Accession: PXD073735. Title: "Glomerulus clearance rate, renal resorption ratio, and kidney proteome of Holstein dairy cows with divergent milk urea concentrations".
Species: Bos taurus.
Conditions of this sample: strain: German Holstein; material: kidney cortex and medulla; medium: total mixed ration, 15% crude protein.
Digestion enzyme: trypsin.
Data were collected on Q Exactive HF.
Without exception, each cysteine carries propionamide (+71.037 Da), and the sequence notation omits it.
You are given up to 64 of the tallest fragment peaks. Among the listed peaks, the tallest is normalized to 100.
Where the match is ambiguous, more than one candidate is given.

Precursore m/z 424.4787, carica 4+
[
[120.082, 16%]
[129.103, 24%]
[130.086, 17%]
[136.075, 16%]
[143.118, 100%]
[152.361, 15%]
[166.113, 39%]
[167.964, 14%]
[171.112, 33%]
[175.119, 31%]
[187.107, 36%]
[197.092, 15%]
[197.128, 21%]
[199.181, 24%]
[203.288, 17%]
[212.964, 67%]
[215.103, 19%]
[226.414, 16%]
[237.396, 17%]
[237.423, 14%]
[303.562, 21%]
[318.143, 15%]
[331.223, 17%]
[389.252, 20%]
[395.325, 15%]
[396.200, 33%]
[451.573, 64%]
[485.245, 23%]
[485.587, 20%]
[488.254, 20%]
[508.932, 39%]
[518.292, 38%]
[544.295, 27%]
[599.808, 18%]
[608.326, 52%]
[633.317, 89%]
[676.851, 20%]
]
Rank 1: AVATHQITQLEGDRR (fairly confident, 90%)
Error: -0.2 ppm; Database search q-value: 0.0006; From protein: Syntaxin-8 (STX8, Q3T075); Protein positions: 65-79; Species: Bos taurus; Precursor neutral mass: 1693.886 Da
Fragment matches:
[
[120.082, 16%] = n/a
[129.103, 24%] = n/a
[130.086, 17%] = n/a
[136.075, 16%] = n/a
[143.118, 100%] = a2
[152.361, 15%] = n/a
[166.113, 39%] = y2++
[167.964, 14%] = n/a
[171.112, 33%] = b2
[175.119, 31%] = y1
[187.107, 36%] = n/a
[197.092, 15%] = n/a
[197.128, 21%] = n/a
[199.181, 24%] = n/a
[203.288, 17%] = n/a
[212.964, 67%] = n/a
[215.103, 19%] = n/a
[226.414, 16%] = n/a
[237.396, 17%] = n/a
[237.423, 14%] = n/a
[303.562, 21%] = n/a
[318.143, 15%] = n/a
[331.223, 17%] = y2
[389.252, 20%] = n/a
[395.325, 15%] = n/a
[396.200, 33%] = n/a
[451.573, 64%] = y11+++
[485.245, 23%] = n/a
[485.587, 20%] = n/a
[488.254, 20%] = n/a
[508.932, 39%] = y13+++
[518.292, 38%] = n/a
[544.295, 27%] = y9++
[599.808, 18%] = y10-NH3++
[608.326, 52%] = n/a
[633.317, 89%] = n/a
[676.851, 20%] = y11++
]